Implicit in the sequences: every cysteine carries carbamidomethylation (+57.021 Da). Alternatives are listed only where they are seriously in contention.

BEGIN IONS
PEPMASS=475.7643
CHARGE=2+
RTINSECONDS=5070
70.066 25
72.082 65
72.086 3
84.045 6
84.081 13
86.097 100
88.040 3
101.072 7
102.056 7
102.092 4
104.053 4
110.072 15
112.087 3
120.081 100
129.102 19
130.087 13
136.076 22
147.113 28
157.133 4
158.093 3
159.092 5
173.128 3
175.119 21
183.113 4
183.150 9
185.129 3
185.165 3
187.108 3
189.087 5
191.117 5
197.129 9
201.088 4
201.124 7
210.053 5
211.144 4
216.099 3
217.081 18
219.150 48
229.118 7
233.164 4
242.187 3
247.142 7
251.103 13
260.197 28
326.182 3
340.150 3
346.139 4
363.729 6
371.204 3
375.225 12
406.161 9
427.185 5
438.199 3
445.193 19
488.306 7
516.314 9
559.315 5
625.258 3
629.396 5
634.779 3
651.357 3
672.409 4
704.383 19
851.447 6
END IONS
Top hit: VFSEIDIK
Posterior probability: 0.99
Modified residues: none
Molecular formula: C44H71N9O14
Bonds covered: 6 of 7
Order not shown by the fragments: S3-E4
Peaks accounted for:
V immonium: 72.08
E-H2O immonium: 84.05
K-NH3 immonium: 84.08
L/I immonium: 86.10
D immonium: 88.04
E immonium: 102.06
F immonium: 120.08
y1-H2O: 129.10
y1-NH3: 130.09
y1: 147.11
int. SE-CO: 189.09
int. ID-CO: 201.12
int. SE: 217.08
a2: 219.15
int. ID: 229.12
y2-H2O: 242.19
b2: 247.14
y2: 260.20
y3: 375.23
int. SEID: 445.19
y4: 488.31
y6: 704.38
y7: 851.45

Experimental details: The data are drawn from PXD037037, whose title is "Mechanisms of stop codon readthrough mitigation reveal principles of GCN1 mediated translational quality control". Organisms in this study: Caenorhabditis elegans and Homo sapiens. Digestion of the proteins employed trypsin. MS/MS on Q Exactive HF, fragmentation by HCD.